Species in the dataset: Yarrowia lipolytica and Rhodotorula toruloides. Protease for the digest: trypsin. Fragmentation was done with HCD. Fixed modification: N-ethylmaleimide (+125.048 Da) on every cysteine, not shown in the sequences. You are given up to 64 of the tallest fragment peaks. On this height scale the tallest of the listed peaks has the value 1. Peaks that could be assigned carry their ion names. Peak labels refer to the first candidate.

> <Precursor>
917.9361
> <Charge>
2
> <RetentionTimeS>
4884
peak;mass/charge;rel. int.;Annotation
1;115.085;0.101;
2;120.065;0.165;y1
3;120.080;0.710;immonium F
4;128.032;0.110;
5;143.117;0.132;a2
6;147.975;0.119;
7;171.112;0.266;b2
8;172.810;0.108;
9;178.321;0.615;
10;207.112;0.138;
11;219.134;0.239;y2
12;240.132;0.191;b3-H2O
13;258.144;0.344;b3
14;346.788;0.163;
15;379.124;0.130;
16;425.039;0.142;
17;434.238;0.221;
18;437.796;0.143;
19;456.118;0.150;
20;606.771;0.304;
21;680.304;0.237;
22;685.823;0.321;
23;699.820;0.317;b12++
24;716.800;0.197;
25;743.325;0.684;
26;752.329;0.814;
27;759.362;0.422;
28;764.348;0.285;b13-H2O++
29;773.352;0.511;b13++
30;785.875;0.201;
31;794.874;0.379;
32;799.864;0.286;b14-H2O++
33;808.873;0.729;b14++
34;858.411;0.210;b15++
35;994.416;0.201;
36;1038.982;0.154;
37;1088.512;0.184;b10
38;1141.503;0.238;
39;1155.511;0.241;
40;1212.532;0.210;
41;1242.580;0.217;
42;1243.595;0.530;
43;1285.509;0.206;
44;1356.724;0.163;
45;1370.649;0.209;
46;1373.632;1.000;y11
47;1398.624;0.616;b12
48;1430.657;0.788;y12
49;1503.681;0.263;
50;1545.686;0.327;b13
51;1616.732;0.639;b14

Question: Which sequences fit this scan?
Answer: IGSFGPEEDRYFFAVT
Est. probability: 99%
Alternative assignments: none

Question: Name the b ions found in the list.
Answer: b2, b3, b10, b12, b13, b14 and b15.

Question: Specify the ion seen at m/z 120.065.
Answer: mz=120.065; ion=y1; description=the last residue (T), charge 1+

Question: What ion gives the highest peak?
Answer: Peak at m/z 1373.632, assigned y11: the last 11 residues (PEEDRYFFAVT), charge 1+.